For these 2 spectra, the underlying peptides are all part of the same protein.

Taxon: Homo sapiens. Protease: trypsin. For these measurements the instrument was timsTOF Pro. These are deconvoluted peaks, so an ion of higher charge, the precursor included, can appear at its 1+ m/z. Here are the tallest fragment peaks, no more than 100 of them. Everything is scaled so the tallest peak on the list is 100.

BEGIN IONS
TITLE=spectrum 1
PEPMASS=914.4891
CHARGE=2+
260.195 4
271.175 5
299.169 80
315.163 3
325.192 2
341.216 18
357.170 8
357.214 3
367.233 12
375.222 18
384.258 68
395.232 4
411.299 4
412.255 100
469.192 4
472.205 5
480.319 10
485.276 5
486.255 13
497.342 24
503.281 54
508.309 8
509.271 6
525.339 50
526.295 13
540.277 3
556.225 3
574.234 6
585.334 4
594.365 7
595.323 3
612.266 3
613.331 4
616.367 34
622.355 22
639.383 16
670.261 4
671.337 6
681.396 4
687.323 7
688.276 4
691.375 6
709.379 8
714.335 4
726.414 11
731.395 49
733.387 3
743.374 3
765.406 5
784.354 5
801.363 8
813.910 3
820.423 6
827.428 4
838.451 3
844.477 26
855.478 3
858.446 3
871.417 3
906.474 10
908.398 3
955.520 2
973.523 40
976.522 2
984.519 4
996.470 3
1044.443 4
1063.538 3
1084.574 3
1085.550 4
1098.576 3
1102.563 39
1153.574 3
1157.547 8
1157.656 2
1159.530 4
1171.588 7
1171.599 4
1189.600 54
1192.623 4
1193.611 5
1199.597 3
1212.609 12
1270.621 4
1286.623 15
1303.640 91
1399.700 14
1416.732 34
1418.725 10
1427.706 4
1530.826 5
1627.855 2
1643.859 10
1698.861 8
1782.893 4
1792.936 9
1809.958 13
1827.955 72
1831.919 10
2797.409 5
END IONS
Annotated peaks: 412.255 -> b4, 1303.640 -> y11, 299.169 -> b3, 384.258 -> a4, 503.281 -> y4, 1189.600 -> y10, 525.339 -> b5, 731.395 -> y6, 973.523 -> y8, 1102.563 -> y9, 1416.732 -> y12, 616.367 -> y5, 844.477 -> y7, 497.342 -> a5, 622.355 -> b6-NH3, 341.216 -> NIL internal, 375.222 -> y3, 639.383 -> b6, 1286.623 -> y11-NH3, 1399.700 -> y12-NH3, 486.255 -> y4-NH3, 1212.609 -> b11, 726.414 -> b7, 1643.859 -> y14, 508.309 -> b5-NH3, 709.379 -> b7-NH3, 1171.588 -> y10-H2O, 485.276 -> y4-H2O, 472.205 -> DIQD internal, 271.175 -> a3, 765.406 -> y13++, 1085.550 -> y9-NH3, 395.232 -> b4-NH3, 260.195 -> y2, 357.214 -> y3-H2O, 813.910 -> y14-NH3++, 955.520 -> y8-H2O
Leading candidate: IANILNSEELDIQDLK (0.99)

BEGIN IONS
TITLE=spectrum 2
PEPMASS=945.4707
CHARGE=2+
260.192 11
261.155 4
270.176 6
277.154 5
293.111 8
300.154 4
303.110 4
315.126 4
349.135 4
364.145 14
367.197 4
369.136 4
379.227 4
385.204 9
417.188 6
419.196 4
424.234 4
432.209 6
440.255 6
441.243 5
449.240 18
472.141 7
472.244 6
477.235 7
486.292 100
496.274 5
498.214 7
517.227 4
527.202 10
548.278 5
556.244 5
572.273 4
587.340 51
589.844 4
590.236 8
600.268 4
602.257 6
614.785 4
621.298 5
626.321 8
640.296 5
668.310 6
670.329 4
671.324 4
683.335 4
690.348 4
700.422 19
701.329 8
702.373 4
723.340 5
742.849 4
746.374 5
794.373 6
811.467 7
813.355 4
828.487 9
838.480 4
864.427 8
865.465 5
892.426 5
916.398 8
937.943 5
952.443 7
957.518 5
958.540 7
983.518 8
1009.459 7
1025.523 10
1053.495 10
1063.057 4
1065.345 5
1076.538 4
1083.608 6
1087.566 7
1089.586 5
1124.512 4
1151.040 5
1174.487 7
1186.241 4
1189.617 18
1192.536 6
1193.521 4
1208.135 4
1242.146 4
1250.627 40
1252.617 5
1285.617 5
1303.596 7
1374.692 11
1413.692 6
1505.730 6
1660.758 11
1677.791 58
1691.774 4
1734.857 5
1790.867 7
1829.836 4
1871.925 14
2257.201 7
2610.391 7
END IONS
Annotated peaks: 486.292 -> y4, 1677.791 -> y15, 587.340 -> y5, 700.422 -> y6, 1189.617 -> y10, 1374.692 -> y12, 260.192 -> y2, 1660.758 -> y15-NH3, 385.204 -> b4, 828.487 -> y7, 701.329 -> b7, 916.398 -> b9-NH3, 1303.596 -> b12, 811.467 -> y7-NH3, 1790.867 -> y16, 270.176 -> b3, 1505.730 -> y13, 957.518 -> y8, 556.244 -> b6-NH3, 367.197 -> b4-H2O
Leading candidate: VIGN(+0.98)MGQTMEQLTPELK (0.98)

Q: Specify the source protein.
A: Apolipoprotein B-100 (APOB, P04114).